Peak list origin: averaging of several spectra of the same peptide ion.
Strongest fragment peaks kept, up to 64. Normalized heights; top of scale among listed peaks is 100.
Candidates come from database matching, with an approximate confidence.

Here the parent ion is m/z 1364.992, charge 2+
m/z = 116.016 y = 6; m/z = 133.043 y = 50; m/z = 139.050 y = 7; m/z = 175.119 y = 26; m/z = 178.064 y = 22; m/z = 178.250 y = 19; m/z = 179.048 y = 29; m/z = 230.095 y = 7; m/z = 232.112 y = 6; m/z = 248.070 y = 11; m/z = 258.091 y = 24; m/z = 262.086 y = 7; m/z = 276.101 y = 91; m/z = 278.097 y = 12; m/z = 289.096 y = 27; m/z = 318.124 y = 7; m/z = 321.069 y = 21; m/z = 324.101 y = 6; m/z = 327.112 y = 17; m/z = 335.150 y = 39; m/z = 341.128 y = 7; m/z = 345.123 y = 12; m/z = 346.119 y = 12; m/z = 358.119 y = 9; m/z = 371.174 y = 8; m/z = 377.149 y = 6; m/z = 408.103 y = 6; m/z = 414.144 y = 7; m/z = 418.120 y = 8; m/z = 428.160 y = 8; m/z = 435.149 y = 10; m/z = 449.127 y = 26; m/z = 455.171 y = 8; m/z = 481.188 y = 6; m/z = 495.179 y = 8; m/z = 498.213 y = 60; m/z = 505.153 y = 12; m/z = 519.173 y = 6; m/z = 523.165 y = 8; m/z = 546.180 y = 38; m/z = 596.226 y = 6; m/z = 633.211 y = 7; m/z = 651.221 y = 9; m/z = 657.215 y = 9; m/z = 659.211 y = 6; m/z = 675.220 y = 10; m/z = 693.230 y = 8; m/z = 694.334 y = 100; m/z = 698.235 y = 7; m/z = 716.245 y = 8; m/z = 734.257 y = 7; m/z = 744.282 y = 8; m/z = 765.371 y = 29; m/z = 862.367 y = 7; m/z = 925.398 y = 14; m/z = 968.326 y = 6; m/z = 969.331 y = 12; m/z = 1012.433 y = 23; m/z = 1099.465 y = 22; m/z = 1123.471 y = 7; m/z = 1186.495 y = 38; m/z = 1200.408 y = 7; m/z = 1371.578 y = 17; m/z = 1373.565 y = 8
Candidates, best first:
* C[Carbamidomethyl]C[Carbamidomethyl]QPTC[Carbamidomethyl]C[Carbamidomethyl]GSSC[Carbamidomethyl]GQSSSC[Carbamidomethyl]APVYC[Carbamidomethyl]R: 0.99
Chemical formula: C101H161N35O40S7
Monoisotopic mass: 2727.9685 Da
Share of listed intensity explained: 54%
Protein: Keratin-associated protein 9-3 (KRTAP9-3, Q9BYQ3)
Taxon: Homo sapiens
Assignments: 175.119 y1 | 335.150 y2 | 498.213 y3 | 694.334 y5 | 765.371 y6 | 925.398 y7 | 1012.433 y8 | 1099.465 y9 | 1186.495 y10 | 1371.578 y12 | 321.069 b2 | 449.127 b3 | 546.180 b4 | 318.124 y2-17 | 481.188 y3-17 | 133.043 a1 | 248.070 int. SC[Carbamidomethyl] | 262.086 int. TC[Carbamidomethyl] | 289.096 int. C[Carbamidomethyl]Q | 324.101 int. YC[Carbamidomethyl] | 346.119 int. C[Carbamidomethyl]GQ | 519.173 int. PTC[Carbamidomethyl]C[Carbamidomethyl]

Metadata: Species of origin: Homo sapiens. Peptide fragmentation: HCD.